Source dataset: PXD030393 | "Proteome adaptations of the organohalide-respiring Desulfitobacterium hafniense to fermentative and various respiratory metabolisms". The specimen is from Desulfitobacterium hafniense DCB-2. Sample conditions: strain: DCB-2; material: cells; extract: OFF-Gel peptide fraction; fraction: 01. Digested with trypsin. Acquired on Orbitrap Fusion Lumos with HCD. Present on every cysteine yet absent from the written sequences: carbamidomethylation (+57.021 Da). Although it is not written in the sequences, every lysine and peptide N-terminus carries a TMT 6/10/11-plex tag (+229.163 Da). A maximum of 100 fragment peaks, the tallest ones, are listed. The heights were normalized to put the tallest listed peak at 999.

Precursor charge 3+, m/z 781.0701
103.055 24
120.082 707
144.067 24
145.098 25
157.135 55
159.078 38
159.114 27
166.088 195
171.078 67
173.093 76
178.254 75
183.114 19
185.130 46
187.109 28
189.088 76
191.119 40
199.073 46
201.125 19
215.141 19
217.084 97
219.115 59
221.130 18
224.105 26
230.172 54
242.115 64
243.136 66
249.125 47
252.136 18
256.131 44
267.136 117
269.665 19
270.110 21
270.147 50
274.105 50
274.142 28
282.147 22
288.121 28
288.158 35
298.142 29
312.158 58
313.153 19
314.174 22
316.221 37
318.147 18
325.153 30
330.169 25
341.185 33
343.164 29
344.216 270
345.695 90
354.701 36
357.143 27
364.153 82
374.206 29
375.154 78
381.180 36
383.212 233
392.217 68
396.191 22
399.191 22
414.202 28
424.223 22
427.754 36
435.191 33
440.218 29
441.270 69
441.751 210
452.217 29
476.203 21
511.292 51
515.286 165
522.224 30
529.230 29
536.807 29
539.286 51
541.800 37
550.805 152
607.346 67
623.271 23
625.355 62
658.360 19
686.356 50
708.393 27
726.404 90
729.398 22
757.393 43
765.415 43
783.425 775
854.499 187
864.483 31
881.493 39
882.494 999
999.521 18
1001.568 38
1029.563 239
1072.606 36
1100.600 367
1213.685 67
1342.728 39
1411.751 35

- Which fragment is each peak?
  y1 +F 166.088 | y2 +T 267.136 | b1 +N 344.216 | b2 +P 441.270 | b4 +PS 625.355 | b5 +T 726.404 | b6 +G 783.425 | b7 +V 882.494 | b8 +F 1029.563 | b9 +A 1100.600 | b10 +L 1213.685 | b11 +E 1342.728 | y2-H2O 249.125 | y3-H2O 364.153 | y4-H2O 435.191 | y5-H2O 522.224 | y6-H2O 623.271 | b4-H2O 607.346 | b5-H2O 708.393 | b6-H2O 765.415 | b7-H2O 864.483 | b12-H2O 1411.751 | a1 316.221 | a7 854.499 | a8 1001.568 | a9 1072.606 | int. TA-CO 145.098 | int. AL-CO 157.135 | int. TG 159.078 | int. SV-CO 159.114 | int. ST-H2O 171.078 | int. TA 173.093 | int. VT-H2O 183.114 | int. AL 185.130 | int. SV 187.109 | int. ST 189.088 | int. FA-CO 191.119 | int. ES-H2O 199.073 | int. VT 201.125 | int. LE-CO 215.141 | int. ES 217.084 | int. FA 219.115 | int. LE 243.136 | int. TAT-H2O 256.131 | int. ADT-H2O 270.110 | int. SVT-H2O 270.147 | int. SAD 274.105 | int. TAT 274.142 | int. PPS 282.147 | int. ADT 288.121 | int. SVT 288.158 | int. LES-H2O 312.158 | int. ALE 314.174 | int. LES 330.169 | int. PSTG 343.164 | int. TSAD 375.154 | int. PPSTG 440.218 | int. PPSTGV 539.286 | imm F 120.082 | tag ion 230.172

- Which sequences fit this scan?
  {"NPPSTGVFALESVTATSADTF": "99%"}

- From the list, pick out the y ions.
  y1 and y2.